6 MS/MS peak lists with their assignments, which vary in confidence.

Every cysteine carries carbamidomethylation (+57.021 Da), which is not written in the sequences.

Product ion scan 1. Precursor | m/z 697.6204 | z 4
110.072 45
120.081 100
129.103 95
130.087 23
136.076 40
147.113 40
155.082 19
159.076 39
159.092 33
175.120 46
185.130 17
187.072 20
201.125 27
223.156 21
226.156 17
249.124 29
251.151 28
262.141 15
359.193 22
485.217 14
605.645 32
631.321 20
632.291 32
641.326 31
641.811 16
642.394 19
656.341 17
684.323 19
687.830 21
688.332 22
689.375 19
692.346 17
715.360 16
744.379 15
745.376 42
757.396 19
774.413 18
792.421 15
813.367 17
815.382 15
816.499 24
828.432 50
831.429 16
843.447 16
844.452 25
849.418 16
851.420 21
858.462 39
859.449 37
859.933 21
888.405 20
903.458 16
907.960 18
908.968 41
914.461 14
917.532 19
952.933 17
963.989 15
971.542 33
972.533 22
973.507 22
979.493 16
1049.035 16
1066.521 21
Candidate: HLSM[+15.9949]FILLPKDVEDESTGLEKIEK 90%
Modified residues: oxidation on M4 | Cleavages seen: 8 of 23
Assigned peaks:
mz,ion
110.072,immonium H
120.081,immonium F
129.103,y1-H2O
130.087,y1-NH3
147.113,y1
223.156,a2
251.151,b2
359.193,internal-STGL
485.217,b4
632.291,b5
684.323,internal-PKDVED
745.376,b6
858.462,b7
908.968,y16(2+)
917.532,y8
971.542,b8

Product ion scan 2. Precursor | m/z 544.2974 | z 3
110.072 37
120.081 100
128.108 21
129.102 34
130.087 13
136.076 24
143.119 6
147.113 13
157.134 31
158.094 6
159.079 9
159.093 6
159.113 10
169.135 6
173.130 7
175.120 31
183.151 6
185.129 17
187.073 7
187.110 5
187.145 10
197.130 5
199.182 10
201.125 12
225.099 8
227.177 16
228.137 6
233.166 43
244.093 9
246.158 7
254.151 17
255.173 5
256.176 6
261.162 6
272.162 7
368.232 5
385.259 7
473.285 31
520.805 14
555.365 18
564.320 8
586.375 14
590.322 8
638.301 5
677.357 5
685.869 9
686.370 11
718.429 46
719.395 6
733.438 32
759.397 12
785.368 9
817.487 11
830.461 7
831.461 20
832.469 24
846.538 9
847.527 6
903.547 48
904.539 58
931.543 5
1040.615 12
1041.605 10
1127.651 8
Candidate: LFNESHGIFLGLQR 99%
Modified residues: none | Cleavages seen: 10 of 13
Assigned peaks:
mz,ion
110.072,immonium H
120.081,immonium F
158.094,y1-NH3
175.120,y1
225.099,internal-SH
233.166,a2
244.093,internal-NE
261.162,b2
473.285,y4
520.805,y9(2+)
564.320,y10(2+)
586.375,y5
677.357,y12-NH3(2+)
685.869,y12(2+)
686.370,y12(2+) 13C
733.438,y6
759.397,y13(2+)
785.368,b7
846.538,y7
903.547,y8
1040.615,y9
1127.651,y10

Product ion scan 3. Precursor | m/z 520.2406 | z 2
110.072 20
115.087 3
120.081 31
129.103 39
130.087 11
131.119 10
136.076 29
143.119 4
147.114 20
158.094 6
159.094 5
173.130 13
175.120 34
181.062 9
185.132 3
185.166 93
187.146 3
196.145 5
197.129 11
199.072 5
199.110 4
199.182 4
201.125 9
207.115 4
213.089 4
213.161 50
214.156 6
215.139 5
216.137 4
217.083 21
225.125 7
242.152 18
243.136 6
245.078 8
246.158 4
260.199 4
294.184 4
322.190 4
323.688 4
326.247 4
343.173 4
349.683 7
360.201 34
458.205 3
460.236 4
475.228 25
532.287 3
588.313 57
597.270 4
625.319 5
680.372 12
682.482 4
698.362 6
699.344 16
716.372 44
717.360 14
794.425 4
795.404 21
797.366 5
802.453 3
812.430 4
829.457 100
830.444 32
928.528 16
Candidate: DEDGSTLFR 90%
Modified residues: none | Cleavages seen: 4 of 8
Assigned peaks:
mz,ion
120.081,immonium F
158.094,y1-NH3
175.120,y1
217.083,a2
245.078,b2
322.190,y2
680.372,y6
795.404,y7

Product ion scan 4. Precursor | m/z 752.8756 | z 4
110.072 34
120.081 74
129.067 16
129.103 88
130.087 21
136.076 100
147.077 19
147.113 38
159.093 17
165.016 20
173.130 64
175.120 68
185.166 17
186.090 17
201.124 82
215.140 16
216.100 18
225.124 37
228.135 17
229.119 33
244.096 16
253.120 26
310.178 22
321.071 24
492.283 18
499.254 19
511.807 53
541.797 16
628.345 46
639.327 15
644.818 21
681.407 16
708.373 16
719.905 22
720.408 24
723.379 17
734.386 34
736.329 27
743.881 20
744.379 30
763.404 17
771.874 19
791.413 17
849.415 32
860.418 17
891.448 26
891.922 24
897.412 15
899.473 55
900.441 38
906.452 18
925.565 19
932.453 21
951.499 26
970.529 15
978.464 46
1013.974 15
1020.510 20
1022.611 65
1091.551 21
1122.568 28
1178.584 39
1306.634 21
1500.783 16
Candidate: SSSIHKLEDLVQESM[+15.9949]EEKEELLQYK 60%
Assigned peaks:
mz,ion
110.072,immonium H
129.103,y1-H2O
130.087,y1-NH3
136.076,immonium Y
147.077,a2
147.113,y1
244.096,b3-H2O
310.178,y2
499.254,b9(2+)
771.874,y12(2+)
900.441,b23(3+)

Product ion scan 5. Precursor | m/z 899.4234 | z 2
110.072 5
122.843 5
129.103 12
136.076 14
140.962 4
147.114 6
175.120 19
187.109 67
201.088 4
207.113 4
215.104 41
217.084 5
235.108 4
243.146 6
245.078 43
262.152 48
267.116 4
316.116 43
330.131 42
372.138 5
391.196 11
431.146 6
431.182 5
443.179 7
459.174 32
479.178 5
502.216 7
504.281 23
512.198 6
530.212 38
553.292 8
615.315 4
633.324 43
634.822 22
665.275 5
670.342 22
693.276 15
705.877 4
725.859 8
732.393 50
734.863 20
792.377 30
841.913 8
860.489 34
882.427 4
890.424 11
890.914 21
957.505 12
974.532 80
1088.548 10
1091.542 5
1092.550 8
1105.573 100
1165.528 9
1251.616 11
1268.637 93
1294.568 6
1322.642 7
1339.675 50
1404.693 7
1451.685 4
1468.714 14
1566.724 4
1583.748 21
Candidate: DVDEAYMNKVELESR 99%
Modified residues: none | Cleavages seen: 14 of 14
Assigned peaks:
mz,ion
136.076,immonium Y
175.120,y1
187.109,a2
201.088,internal-EA
207.113,internal-AY-CO
215.104,b2
217.084,internal-ES
235.108,internal-AY
243.146,internal-NK
245.078,internal-DE
262.152,y2
316.116,internal-DEA
330.131,b3
391.196,y3
431.182,a4
459.174,b4
479.178,internal-DEAY
502.216,a5
504.281,y4
512.198,b5-H2O
530.212,b5
553.292,y9(2+)
615.315,y5-H2O
633.324,y5
634.822,y10(2+)
670.342,y11(2+)
693.276,b6
725.859,y12-H2O(2+)
732.393,y6
734.863,y12(2+)
792.377,y13(2+)
841.913,y14(2+)
860.489,y7
890.424,precursor-H2O(2+)
890.914,precursor-NH3(2+)
957.505,y8-NH3
974.532,y8
1088.548,y9-NH3
1105.573,y9
1165.528,b10
1251.616,y10-NH3
1268.637,y10
1294.568,b11
1322.642,y11-NH3
1339.675,y11
1451.685,y12-NH3
1468.714,y12
1566.724,y13-NH3
1583.748,y13

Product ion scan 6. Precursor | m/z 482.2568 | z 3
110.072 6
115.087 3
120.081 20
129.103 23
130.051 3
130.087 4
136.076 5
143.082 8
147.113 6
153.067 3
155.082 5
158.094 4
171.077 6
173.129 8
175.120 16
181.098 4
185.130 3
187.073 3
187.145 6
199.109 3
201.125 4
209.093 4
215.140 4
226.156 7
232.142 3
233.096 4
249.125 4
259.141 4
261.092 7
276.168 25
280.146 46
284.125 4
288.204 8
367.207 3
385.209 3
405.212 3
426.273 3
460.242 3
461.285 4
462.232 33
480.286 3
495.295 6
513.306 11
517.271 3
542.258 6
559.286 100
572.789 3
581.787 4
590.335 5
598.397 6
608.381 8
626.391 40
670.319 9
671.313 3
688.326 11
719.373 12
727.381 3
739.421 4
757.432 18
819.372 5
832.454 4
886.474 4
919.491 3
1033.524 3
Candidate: KPTVSIMEPGETR 99%
Modified residues: none | Cleavages seen: 10 of 12
Assigned peaks:
mz,ion
155.082,internal-PG
158.094,y1-NH3
173.129,internal-TV-CO
175.120,y1
181.098,internal-PT-H2O
187.073,internal-GE
199.109,internal-PT
201.125,internal-TV
226.156,b2
233.096,internal-ME-CO
259.141,y2-NH3
261.092,internal-ME
276.168,y2
280.146,y5(2+)
284.125,internal-EPG
385.209,internal-PTVS
405.212,y3
426.273,b4
462.232,y4
495.295,b5-H2O
513.306,b5
542.258,y5-NH3
559.286,y5
598.397,a6
608.381,b6-H2O
626.391,b6
670.319,y6-H2O
688.326,y6
739.421,b7-H2O
757.432,b7
819.372,y7
886.474,b8

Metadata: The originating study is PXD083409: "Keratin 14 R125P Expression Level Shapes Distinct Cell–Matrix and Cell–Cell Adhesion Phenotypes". This one is from Homo sapiens. Sample details: material: integrin adhesion complexes from keratinocytes; time: 72 h culture; extract: DTBP-crosslinked integrin adhesion complex isolation, in-gel trypsin digestion. The digest was prepared with trypsin. The instrument was Q Exactive HF.